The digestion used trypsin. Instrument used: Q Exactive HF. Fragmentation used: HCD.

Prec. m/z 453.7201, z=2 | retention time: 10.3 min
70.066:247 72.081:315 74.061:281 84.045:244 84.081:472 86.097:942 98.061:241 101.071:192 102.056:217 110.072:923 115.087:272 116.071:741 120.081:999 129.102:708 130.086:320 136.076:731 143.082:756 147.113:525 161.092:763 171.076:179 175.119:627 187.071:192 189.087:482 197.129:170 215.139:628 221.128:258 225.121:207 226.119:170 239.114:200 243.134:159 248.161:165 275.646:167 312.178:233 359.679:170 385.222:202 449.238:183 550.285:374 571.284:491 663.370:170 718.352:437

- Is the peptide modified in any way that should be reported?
  None.

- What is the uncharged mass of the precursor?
  Computed: 905.426 Da. Method: (m/z − 1.00728) × 2.

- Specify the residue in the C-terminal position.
  Lysine, symbol K.

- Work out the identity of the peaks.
  120.081 immonium F; 110.072 immonium H; 161.092 a2; 129.102 y1-18; 147.113 y1; 571.284 y5; 189.087 b2; 84.081 immonium K-17; 718.352 y6; 130.086 y1-17; 74.061 immonium T; 84.045 immonium E-18; 102.056 immonium E; 385.222 y3; 171.076 b2-18; 359.679 y6^2; 248.161 y2

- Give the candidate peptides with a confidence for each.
  STFGEHTK, 0.99

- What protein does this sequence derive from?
  Actin-interacting protein 1 (unc-78, Q11176, Caenorhabditis elegans), residues 184 to 191.

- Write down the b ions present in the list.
  b2.